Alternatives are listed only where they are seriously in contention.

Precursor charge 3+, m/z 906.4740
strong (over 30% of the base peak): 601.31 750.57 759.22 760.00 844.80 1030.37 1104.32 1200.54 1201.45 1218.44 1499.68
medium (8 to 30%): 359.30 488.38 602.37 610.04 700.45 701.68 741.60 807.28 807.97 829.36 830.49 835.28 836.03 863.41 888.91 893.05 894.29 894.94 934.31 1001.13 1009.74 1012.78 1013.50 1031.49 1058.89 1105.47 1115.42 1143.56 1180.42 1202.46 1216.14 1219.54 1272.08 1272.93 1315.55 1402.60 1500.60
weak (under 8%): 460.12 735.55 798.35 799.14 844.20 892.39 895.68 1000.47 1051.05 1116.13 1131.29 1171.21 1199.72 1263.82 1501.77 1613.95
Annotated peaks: y3 +AIR at 359.30, y4 +E at 488.38, y5 +L at 601.31, y7 +EV at 829.36, y9 +NS at 1030.37, y10 +I at 1143.56, y11 +G at 1200.54, y14 +PSD at 1499.68, y14++ at 750.57, y15 +N at 1613.95, y15++ at 807.28, b6 at 863.41, b7 +A at 934.31, b9 +GI at 1104.32, b10 +N at 1218.44, b10++ at 610.04, b13++ +PSD at 759.22, b15++ +GI at 844.80, b19++ at 1058.89, b20++ +L at 1115.42, b21++ +E at 1180.42, b23++ +AI at 1272.08, y9-NH3 at 1013.50, y15-H2O++ at 798.35, b21-H2O++ at 1171.21, y6 or b5 at 700.45, b15-H2O++ or a6 at 835.28, y19++ or b18++ at 1009.74, y12 or b11 at 1315.55, y13 or b12 at 1402.60, y5 isotope at 602.37, y9 isotope at 1031.49, b9 isotope at 1105.47, y11 isotope at 1201.45, b10 isotope at 1219.54, y14 isotope at 1500.60
Plausible peptides:
1) KKEQWYAGINPSDGINSEVLEAIR	0.99
Elemental formula: C120H189N33O39 | Calculated monoisotopic mass: 2716.3820 Da | Error: +6.7 ppm | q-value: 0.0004 | Protein's organism: Homo sapiens | Observed mass: 2716.400 Da | Order taken from the database: K1-Y6, G8-I9, P11-D13, N16-S17, E18-V19, A22-I23

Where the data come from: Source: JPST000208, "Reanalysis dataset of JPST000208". Source species: Homo sapiens. Recorded for this sample: material: cultured cells; health: colorectal cancer; mixed cell lines: SW480 (non-metastatic) and SW620 (metastatic). The peptides result from digestion with trypsin. Spectra from LTQ Orbitrap Velos. Low-resolution MS/MS; allow 0.5 m/z on fragment masses.